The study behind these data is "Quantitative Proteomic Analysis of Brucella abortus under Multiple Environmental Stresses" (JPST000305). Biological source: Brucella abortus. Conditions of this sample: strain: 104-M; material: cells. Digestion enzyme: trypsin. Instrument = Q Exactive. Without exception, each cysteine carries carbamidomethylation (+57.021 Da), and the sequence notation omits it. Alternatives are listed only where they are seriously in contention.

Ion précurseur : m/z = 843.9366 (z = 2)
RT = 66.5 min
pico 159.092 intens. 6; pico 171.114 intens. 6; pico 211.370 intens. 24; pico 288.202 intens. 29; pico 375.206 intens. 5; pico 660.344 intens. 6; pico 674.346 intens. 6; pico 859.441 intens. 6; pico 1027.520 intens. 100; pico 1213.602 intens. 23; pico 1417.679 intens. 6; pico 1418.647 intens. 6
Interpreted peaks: 288.202 [y2 +IR], 674.346 [y6], 859.441 [y8 +NA], 1027.520 [y10 +PA], 1213.602 [y11 +W], 1417.679 [y13 +GF], 171.114 [b2 +AV], 660.344 [b6], 159.092 [immonium W]
Shortlist:
- AVVGFWPANAVGDDIR (confidence 90%)
Mods: none; Molecular formula: C77H115N21O22; Neutral mass: 1685.859 Da